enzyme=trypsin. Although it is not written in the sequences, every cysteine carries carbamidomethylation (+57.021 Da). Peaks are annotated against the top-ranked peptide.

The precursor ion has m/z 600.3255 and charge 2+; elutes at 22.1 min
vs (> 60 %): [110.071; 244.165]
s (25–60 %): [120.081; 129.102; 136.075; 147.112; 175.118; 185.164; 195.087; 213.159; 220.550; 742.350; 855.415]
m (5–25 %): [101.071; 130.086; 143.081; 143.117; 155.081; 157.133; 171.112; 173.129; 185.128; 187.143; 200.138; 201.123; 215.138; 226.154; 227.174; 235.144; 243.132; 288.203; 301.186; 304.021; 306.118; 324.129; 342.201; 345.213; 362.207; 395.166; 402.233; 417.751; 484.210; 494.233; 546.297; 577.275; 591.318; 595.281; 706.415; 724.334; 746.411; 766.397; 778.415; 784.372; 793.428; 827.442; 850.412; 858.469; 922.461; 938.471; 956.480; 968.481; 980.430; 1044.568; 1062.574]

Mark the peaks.
| m/z | ion |
|---|---|
| 147.112 | y1 +K |
| 244.165 | y2 +P |
| 345.213 | y3 +T |
| 706.415 | y6 +TFL |
| 1062.574 | y10 |
| 195.087 | b2 +HG |
| 324.129 | b3 +E |
| 395.166 | b4 +A |
| 494.233 | b5 +V |
| 595.281 | b6 +T |
| 742.350 | b7 +F |
| 956.480 | b9 +LT |
| 129.102 | y1-H2O |
| 130.086 | y1-NH3 |
| 226.154 | y2-H2O |
| 1044.568 | y10-H2O |
| 306.118 | b3-H2O |
| 577.275 | b6-H2O |
| 724.334 | b7-H2O |
| 938.471 | b9-H2O |
| 591.318 | parent-H2O^2+ |
| 143.117 | internal-AV-CO |
| 171.112 | internal-AV |
| 173.129 | internal-VT-CO |
| 187.143 | internal-LT-CO |
| 201.123 | internal-VT |
| 215.138 | internal-LT |
| 362.207 | internal-TFL |
| 110.071 | H immonium |
| 120.081 | F immonium |

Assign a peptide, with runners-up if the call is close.
HGEAVTFLTPK
Match confidence: 0.99

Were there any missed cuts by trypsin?
No missed sites.